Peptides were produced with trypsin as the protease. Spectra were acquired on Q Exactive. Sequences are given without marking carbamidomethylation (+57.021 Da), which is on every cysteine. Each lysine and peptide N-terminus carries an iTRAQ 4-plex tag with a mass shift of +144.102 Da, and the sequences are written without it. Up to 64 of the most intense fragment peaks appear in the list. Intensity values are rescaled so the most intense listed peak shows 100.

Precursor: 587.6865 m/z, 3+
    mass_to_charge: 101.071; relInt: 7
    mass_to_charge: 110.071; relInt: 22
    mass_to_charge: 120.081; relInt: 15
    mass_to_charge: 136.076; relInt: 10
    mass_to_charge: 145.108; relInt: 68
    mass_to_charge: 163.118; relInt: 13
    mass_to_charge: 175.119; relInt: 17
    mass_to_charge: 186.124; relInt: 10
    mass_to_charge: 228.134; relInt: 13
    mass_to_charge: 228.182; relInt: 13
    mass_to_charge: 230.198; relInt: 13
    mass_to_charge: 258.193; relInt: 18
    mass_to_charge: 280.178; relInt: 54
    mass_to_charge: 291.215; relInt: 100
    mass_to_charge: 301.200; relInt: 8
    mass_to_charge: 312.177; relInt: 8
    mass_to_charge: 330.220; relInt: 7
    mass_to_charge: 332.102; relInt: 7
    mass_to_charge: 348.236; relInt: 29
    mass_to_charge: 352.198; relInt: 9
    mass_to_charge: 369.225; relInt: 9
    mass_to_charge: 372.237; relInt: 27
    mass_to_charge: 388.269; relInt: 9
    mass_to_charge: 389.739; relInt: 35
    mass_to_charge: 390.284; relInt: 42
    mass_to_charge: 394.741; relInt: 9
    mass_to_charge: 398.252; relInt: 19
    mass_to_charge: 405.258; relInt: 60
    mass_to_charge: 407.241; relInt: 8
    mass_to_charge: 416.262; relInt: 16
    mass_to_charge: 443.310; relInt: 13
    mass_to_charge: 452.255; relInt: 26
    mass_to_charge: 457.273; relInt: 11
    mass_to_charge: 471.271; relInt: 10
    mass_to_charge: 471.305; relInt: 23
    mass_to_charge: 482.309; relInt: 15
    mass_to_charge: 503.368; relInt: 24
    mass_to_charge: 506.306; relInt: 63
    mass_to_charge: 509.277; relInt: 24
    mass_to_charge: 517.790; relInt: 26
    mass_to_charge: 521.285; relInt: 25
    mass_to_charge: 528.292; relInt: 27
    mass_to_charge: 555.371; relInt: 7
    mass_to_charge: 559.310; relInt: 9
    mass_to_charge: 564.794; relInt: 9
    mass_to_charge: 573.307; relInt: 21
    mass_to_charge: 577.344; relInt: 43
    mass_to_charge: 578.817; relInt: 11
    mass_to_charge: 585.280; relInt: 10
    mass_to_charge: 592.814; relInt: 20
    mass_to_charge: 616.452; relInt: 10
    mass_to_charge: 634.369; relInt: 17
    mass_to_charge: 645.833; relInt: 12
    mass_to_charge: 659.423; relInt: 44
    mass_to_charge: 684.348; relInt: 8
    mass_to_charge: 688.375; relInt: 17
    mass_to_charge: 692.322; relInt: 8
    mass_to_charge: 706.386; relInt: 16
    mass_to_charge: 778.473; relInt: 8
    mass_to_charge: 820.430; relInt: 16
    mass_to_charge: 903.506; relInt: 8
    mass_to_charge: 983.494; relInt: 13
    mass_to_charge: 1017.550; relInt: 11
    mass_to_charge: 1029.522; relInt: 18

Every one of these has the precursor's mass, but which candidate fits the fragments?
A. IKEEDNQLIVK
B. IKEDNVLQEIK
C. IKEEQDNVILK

Answer: A

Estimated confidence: almost certain
Peak identities:
291.215 → y1
390.284 → y2
503.368 → y3
616.452 → y4
258.193 → b1
330.220 → b3²⁺
394.741 → b4²⁺
903.506 → b5
452.255 → b5²⁺
1017.550 → b6
509.277 → b6²⁺
573.307 → b7²⁺
564.794 → b7-NH3²⁺
230.198 → a1
101.071 → imm(Q)
145.108 → tag ion